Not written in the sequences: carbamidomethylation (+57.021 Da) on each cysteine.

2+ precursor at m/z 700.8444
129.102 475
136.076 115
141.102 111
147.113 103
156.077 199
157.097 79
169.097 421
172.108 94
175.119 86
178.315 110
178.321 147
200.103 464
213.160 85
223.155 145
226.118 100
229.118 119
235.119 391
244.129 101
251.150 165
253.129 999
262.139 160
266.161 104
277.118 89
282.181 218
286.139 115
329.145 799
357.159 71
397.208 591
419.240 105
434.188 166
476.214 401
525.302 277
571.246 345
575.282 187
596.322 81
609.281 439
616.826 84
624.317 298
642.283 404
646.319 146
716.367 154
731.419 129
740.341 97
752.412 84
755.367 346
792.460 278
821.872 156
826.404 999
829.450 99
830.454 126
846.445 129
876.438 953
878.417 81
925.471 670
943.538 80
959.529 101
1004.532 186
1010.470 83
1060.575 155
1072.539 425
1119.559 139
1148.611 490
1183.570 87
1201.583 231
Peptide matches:
#1 (carb)-GVEFVALAHGDDK - 90%
Chemical formula: C61H93N17O21
Explained intensity: 42%
Backbone bonds with an ion: 10 of 12
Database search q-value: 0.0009
Precursor neutral mass: 1399.674 Da
Assignments:
- 129.102: y1-H2O
- 147.113: y1
- 172.108: a2
- 200.103: b2
- 244.129: y2-H2O
- 262.139: y2
- 329.145: b3
- 434.188: y4
- 476.214: b4
- 571.246: y5
- 575.282: b5
- 642.283: y6
- 646.319: b6
- 755.367: y7
- 826.404: y8
- 925.471: y9
- 1072.539: y10
- 1183.570: y11-H2O
- 1201.583: y11

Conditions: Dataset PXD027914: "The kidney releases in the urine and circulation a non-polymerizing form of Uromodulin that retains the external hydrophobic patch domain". Conditions of this sample: organism: Homo sapiens; method: Orbitrap Fusion Lumos, trypsin digest, EThcD. Proteins were proteolysed with trypsin. Acquired with HCD fragmentation.